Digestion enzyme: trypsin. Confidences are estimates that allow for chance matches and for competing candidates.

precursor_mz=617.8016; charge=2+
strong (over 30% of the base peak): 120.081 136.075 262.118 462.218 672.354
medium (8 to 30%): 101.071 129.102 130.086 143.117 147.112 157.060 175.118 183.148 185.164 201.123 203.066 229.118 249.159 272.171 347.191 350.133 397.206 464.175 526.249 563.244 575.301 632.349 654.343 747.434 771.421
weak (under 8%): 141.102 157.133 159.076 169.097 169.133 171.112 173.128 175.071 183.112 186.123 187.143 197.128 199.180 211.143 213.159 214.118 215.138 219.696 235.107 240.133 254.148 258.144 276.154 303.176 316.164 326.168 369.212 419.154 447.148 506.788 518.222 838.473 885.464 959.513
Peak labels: nothing assigned
Proposed sequence: no peptide assigned
Precursor neutral mass: 1233.589 Da